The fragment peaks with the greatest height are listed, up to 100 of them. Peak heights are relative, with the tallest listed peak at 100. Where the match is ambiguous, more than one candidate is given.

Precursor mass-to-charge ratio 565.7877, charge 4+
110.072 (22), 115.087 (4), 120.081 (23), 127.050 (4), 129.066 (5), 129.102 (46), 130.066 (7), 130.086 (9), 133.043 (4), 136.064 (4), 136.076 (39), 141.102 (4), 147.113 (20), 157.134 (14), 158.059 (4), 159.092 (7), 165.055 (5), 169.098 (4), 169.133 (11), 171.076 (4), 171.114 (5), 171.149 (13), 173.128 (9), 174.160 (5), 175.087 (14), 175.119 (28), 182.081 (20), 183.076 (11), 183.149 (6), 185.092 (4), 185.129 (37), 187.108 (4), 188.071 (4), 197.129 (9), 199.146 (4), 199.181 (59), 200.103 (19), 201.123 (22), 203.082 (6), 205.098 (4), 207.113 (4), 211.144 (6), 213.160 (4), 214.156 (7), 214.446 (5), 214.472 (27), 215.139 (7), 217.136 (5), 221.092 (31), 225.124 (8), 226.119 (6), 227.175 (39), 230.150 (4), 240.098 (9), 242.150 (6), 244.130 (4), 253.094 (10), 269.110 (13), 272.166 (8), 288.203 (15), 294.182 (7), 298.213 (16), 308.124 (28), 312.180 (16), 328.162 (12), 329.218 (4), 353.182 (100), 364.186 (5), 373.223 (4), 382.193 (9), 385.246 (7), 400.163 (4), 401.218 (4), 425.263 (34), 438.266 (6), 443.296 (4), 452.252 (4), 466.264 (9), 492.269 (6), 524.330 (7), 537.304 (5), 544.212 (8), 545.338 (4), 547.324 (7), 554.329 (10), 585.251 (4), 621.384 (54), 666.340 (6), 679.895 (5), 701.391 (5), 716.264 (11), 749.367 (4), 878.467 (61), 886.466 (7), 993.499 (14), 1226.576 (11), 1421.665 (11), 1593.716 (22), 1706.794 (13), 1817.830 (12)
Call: LLAQQLGDGSFHDPC[Carbamidomethyl]PVIHR
Confidence in the match: confident
Modified residues: carbamidomethylation on C15
Molecular formula: C99H154N30O29S
Precursor mass error: -0.1 ppm
Intensity explained: 35%
Observed mass: 2259.122 Da
Ion assignments: immonium H 110.072; immonium F 120.081; immonium C(cam) 133.043; y1 175.119; a2 199.181; b2 227.175; b3 298.213; y2 312.180; internal AQQ 328.162; internal FHD 400.163; y3 425.263; y4 524.330; b5-NH3 537.304; b5 554.329; y5 621.384; y7 878.467; y8 993.499; y12 1421.665; y14 1593.716; y15 1706.794

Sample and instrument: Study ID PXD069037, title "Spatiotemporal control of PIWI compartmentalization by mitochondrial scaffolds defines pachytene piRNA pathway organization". Sample source (organism): Mus musculus. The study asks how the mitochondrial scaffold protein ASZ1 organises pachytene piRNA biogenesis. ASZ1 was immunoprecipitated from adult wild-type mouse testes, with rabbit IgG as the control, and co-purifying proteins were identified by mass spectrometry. Experimental condition: material: testis; genotype: wild type; time: adult; extract: immunoprecipitate. Proteins were cut into peptides with trypsin. Tandem mass spectra were obtained on Q Exactive. The peak lists were processed by MaxQuant, which moves fragments of known charge to their 1+ m/z.